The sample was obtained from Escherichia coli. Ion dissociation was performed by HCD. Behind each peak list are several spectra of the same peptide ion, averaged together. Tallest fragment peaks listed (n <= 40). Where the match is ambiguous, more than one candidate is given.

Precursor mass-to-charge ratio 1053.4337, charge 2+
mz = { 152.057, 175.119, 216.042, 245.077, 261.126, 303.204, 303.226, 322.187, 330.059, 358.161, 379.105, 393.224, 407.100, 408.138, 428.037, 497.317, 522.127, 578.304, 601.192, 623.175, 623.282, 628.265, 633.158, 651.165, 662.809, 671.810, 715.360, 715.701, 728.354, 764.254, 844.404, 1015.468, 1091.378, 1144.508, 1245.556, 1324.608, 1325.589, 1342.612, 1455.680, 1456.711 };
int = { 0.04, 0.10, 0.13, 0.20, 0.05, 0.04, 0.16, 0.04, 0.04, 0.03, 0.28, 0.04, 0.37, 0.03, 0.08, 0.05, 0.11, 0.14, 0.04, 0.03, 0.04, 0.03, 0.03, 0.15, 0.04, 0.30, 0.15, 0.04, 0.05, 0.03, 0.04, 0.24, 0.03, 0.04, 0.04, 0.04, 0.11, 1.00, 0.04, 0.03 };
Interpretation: YY(+79.97)DELPTEGNEHGQAFR
Confidence: likely, 75%
Next best: Y(+79.97)YDELPTEGNEHGQAFR [unlikely, 25%]
The fragments leave the site open.
Interpreted peaks (top candidate):
m/z 1342.612: y12
m/z 407.100: b2
m/z 671.810: y12²⁺
m/z 379.105: a2
m/z 1015.468: y9
m/z 245.077: internal DE
m/z 651.165: b4
m/z 715.360: y6
m/z 578.304: y5
m/z 216.042: imm. Y(ph)
m/z 1325.589: y12-NH3
m/z 522.127: b3
m/z 175.119: y1
m/z 728.354: y13²⁺
m/z 1144.508: y10
m/z 662.809: y12-H2O²⁺
m/z 1455.680: y13
m/z 844.404: y7
m/z 1245.556: y11
m/z 1324.608: y12-H2O
m/z 601.192: internal Y(+79.97)DEL
m/z 623.282: y11²⁺
m/z 322.187: y2
m/z 393.224: y3
m/z 633.158: b4-H2O
m/z 623.175: a4
m/z 358.161: internal DEL
m/z 764.254: b5
m/z 628.265: internal PTEGNE